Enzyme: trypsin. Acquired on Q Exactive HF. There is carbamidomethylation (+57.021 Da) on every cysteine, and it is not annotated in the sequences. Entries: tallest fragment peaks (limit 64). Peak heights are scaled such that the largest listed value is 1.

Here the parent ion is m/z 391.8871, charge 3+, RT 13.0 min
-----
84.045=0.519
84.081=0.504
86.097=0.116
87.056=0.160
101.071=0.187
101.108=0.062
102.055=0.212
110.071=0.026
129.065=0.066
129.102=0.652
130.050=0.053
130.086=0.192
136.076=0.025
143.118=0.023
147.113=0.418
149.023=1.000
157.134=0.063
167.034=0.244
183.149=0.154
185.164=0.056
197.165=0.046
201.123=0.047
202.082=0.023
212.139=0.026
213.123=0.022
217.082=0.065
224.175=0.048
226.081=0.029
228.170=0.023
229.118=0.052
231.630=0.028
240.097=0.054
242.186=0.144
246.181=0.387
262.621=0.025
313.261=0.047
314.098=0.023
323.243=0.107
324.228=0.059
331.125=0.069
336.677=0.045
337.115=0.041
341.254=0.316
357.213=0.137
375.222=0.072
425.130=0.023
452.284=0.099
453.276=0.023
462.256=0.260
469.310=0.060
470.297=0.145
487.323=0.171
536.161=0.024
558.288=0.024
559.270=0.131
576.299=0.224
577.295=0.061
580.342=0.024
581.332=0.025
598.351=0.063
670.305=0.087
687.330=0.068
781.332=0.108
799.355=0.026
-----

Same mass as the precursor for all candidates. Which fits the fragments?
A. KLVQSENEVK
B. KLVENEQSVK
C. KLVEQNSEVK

Best fit: C

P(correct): 99%
What each peak is:
ion	m/z
imm(E-H2O)	84.05
imm(K-NH3)	84.08
imm(L/I)	86.10
imm(N)	87.06
imm(Q)	101.07
a1	101.11
imm(E)	102.06
y1-H2O	129.10
y1-NH3	130.09
y1	147.11
b2-H2O	224.18
y2-H2O	228.17
y4^2	231.63
b2	242.19
y2	246.18
a3	313.26
b3-H2O	323.24
b3-NH3	324.23
int. NSE	331.13
b3	341.25
y3-H2O	357.21
y3	375.22
b4-H2O	452.28
y4	462.26
b4	470.30
y5-H2O	558.29
y5-NH3	559.27
y5	576.30
b5-H2O	580.34
b5-NH3	581.33
b5	598.35
y6-NH3	687.33